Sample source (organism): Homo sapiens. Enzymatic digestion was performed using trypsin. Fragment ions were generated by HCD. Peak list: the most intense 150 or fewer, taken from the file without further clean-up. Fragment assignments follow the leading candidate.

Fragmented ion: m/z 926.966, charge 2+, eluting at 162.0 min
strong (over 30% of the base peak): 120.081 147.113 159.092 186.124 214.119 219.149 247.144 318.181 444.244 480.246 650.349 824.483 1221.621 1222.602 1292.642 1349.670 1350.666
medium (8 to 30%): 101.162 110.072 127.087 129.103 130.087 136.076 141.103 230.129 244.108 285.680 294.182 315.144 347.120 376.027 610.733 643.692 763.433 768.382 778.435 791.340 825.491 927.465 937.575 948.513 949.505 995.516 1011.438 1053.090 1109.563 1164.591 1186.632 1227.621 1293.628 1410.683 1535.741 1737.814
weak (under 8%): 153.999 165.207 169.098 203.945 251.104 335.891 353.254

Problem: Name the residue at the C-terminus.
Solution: It is lysine (K).

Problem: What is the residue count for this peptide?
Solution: Its length is 18 residues.

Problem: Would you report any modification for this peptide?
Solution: No reportable modification.

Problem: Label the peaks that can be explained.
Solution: Imm-F = 120.081, y1-H2O = 129.103, y1-NH3 = 130.087, y1 = 147.113, Imm-W = 159.092, a2 = 219.149, int WG = 244.108, b2 = 247.144, y2 = 294.182, int AWG = 315.144, b3 = 318.181, y4 = 480.246, y6 = 650.349, y7 = 763.433, y15 2+ = 768.382, y9 = 948.513, y11 = 1164.591, y12 = 1221.621, y13 = 1292.642, y14 = 1349.670, y14 isotope = 1350.666, y15 = 1535.741

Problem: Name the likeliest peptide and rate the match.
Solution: VFAWGAGSEGQLGIGEFK
ID confidence: 0.99
Competing matches: none
Further peaks fit a co-eluting peptide: SSGDYSATFLPGLIPAEK [z=2] - b4 = 347.120, y4 = 444.244, y8 = 824.483, y9 = 937.575